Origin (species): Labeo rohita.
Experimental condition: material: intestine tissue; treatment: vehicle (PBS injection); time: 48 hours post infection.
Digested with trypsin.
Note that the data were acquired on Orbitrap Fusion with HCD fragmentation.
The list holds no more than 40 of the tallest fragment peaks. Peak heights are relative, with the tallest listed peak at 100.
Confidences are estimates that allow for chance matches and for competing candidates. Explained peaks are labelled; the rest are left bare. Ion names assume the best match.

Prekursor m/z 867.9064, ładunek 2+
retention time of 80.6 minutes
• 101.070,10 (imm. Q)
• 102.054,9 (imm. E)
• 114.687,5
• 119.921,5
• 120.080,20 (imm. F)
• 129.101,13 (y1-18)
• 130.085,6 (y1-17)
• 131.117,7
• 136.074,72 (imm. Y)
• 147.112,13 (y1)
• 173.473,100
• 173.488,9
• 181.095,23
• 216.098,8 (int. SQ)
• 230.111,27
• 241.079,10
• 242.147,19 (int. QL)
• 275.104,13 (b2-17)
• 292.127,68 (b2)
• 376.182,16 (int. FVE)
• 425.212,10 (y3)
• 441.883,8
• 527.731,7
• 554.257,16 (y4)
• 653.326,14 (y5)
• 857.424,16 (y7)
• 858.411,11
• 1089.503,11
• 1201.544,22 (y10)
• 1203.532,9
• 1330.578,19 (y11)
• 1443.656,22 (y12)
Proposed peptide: YQLESQEGFVEFMK (secure, 99%)
Modified residues: none
Theoretical neutral mass: 1733.7971 Da
Share of listed intensity explained: 62%
Bonds covered: 8 of 13
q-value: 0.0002
Protein: Fatty acid binding 1 (ROHU_019238, A0A498NEM5)
Observed mass: 1733.798 Da
Residues whose order the peaks leave open: Y1-Q2, S5-E7, G8-F9, F12-M13